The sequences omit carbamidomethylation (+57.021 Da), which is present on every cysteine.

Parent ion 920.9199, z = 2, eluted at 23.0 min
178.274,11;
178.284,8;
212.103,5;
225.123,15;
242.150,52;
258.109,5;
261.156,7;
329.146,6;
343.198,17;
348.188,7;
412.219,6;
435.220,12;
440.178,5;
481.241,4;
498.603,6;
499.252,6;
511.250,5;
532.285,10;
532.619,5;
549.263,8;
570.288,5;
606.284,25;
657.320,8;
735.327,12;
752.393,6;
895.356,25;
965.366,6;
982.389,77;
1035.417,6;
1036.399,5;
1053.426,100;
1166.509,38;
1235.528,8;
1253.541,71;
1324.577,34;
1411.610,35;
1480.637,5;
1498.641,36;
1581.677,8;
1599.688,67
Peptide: LQTSSASLASCEGNSSNK
Conf.: confident, 99%
Alternatives: none close
Mods: only the fixed ones | Formula: C71H121N23O32S | Calculated monoisotopic mass: 1839.8269 Da | Mass error: -0.9 ppm | Share of listed intensity explained: 90% | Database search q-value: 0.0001 | Observed mass: 1839.825 Da | Order taken from the database: L1-Q2, N17-K18
Interpreted peaks: y2 261.16; y3 348.19; y4 435.22; y5 549.26; y6 606.28; y7 735.33; y8 895.36; y9 982.39; y10 1053.43; y11 1166.51; y12 1253.54; y13 1324.58; y14 1411.61; y15 1498.64; y16 1599.69; b2 242.15; b3 343.20; y9-NH3 965.37; y10-H2O 1035.42; y10-NH3 1036.40; y12-H2O 1235.53; y15-H2O 1480.64; y16-H2O 1581.68; b2-NH3 225.12; b4-H2O 412.22; b5-H2O 499.25; b6-H2O 570.29; b7-H2O 657.32

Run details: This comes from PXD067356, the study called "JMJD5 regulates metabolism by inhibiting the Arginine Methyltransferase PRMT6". Species listed for the study: Homo sapiens and Mus musculus. Recorded for this sample: genotype: JMJD5 wild type. Proteolytic enzyme: trypsin. How were the spectra acquired? On Orbitrap Fusion Lumos, using HCD.